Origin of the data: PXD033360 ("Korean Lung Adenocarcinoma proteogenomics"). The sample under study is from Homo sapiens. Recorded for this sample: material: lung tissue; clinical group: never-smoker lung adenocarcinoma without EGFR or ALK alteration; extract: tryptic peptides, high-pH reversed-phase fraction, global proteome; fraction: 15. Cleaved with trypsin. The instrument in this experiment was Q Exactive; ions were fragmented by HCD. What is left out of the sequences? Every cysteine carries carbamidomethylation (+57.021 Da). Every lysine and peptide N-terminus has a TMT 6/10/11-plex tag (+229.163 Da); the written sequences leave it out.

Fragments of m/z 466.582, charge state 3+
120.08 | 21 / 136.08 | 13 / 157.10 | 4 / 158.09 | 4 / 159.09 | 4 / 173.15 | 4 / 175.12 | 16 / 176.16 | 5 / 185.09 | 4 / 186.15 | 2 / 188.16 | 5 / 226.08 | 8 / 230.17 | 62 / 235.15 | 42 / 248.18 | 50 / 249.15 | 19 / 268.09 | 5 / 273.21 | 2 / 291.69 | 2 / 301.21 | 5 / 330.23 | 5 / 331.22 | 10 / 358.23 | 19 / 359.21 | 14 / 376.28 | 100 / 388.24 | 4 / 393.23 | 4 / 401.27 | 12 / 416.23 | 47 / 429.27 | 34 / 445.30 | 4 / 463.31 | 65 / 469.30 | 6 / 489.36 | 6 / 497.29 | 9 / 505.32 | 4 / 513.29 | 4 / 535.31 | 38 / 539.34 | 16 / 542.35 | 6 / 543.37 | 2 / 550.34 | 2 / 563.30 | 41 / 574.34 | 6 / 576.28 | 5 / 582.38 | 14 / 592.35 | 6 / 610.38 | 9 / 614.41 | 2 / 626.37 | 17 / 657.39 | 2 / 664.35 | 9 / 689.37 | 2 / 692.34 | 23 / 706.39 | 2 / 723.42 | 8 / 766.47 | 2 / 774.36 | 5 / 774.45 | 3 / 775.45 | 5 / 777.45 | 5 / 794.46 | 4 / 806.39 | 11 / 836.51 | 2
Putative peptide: EGFENESK - near certain
Modifications: only the fixed ones
Matched intensity: 53%
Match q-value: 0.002
Protein: Guanylate-binding protein 2 (GBP2, P32456)
Species: Homo sapiens
Matched peaks: {"y1": 376.28, "y2": 463.31, "y3": 592.35, "y4": 706.39, "b1": 359.21, "b2": 416.23, "b3": 563.30, "b4": 692.34, "b5": 806.39, "y2-H2O": 445.30, "y3-H2O": 574.34, "y4-NH3": 689.37, "a1": 331.22, "a2": 388.24, "a3": 535.31, "a4": 664.35, "F immonium": 120.08, "intact tag": 230.17}